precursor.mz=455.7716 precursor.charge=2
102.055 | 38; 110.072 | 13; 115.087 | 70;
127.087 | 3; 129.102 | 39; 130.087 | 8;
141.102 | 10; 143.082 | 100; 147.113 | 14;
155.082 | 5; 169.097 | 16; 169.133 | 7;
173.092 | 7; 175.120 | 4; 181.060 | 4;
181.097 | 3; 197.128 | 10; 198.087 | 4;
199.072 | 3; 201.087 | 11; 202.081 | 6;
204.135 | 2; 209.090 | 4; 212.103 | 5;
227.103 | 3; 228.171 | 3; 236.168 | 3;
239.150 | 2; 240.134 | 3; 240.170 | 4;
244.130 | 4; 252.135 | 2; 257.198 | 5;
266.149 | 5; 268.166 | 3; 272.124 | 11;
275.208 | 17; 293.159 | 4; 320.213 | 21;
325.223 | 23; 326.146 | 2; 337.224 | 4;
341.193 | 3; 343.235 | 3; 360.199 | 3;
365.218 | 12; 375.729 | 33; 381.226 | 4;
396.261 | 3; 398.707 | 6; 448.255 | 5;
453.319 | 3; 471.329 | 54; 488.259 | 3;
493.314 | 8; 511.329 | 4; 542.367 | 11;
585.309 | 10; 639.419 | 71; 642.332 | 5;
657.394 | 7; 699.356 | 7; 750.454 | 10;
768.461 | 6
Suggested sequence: AAEPAPVKK, 99%
Modified residues: none
Elemental formula: C41H71N11O12
Calculated mass: 909.5284 Da
Mass error: +0.3 ppm
Share of listed intensity explained: 82%
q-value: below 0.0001
Observed mass: 909.529 Da
Residues whose order the peaks leave open: P6-V7
Peak identities:
Imm-E 102.055
a2 115.087
y1-H2O 129.102
y1-NH3 130.087
internal PA-CO 141.102
b2 143.082
y1 147.113
internal PA 169.097
internal PV-CO 169.133
internal AE-CO 173.092
internal PV 197.128
internal AE 201.087
internal EP 227.103
internal VK 228.171
y4 2+ 236.168
a3 244.130
y2-H2O 257.198
internal PAP 266.149
internal APV 268.166
b3 272.124
y2 275.208
y6 2+ 320.213
internal PVK 325.223
internal PAPV 365.218
y7-H2O 2+ 375.729
internal APVK 396.261
y4-H2O 453.319
y4 471.329
internal PAPVK 493.314
y5 542.367
y6 639.419
y7-H2O 750.454
y7 768.461

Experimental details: The biological source of the sample is Chlamydomonas reinhardtii. Recorded for this sample: strain: 21gr (CC-1690, mt+); genotype: wild type; material: cilia. Proteolysis was carried out with trypsin. The measurements used Q Exactive HF as the mass spectrometer and HCD for fragmentation.